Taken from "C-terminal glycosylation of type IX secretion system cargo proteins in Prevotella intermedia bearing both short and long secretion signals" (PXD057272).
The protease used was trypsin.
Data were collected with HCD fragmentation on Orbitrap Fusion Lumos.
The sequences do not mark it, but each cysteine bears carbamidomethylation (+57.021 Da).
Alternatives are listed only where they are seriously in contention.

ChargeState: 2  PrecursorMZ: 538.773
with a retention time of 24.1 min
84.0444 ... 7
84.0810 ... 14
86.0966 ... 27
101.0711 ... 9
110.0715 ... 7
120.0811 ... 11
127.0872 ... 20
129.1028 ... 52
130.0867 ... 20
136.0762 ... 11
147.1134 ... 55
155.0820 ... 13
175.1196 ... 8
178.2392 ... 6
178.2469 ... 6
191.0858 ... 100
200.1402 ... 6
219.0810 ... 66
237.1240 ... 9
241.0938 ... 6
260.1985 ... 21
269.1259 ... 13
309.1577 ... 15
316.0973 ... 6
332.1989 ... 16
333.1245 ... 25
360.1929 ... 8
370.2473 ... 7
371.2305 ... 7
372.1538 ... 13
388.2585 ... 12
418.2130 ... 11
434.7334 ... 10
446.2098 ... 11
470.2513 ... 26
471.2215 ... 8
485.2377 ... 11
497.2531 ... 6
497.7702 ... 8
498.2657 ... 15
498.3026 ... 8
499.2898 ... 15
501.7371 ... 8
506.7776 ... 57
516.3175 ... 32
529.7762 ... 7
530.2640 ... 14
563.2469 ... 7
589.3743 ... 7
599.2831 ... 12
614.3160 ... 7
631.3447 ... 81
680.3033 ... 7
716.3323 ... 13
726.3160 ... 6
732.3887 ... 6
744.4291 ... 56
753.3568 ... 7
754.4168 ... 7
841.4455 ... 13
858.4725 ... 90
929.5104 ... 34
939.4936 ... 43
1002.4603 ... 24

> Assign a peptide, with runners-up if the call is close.
M(+15.99)ANIDQQIK (very strong)

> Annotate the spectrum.
84.0444 (immonium Q-NH3), 84.0810 (immonium K-NH3), 86.0966 (immonium L/I), 101.0711 (immonium Q), 129.1028 (y1-H2O), 130.0867 (y1-NH3), 147.1134 (y1), 155.0820 (b2-CH4SO), 191.0858 (a2), 219.0810 (b2), 260.1985 (y2), 269.1259 (b3-CH4SO), 316.0973 (b3-NH3), 333.1245 (b3), 370.2473 (y3-H2O), 371.2305 (y3-NH3), 372.1538 (internal DQQ), 388.2585 (y3), 418.2130 (a4), 446.2098 (b4), 471.2215 (internal NIDQ), 485.2377 (internal IDQQ), 498.3026 (y4-H2O), 499.2898 (y4-NH3), 506.7776 (precursor-CH4SO²⁺), 516.3175 (y4), 529.7762 (precursor-H2O²⁺), 530.2640 (precursor-NH3²⁺), 614.3160 (y5-NH3), 631.3447 (y5), 744.4291 (y6), 753.3568 (b7-CH4SO), 841.4455 (y7-NH3), 858.4725 (y7), 929.5104 (y8)

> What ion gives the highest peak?
m/z 191.0858 represents a2, namely the first 2 residues (MA), charge 1+, minus CO.

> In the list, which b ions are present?
b2, b3 and b4.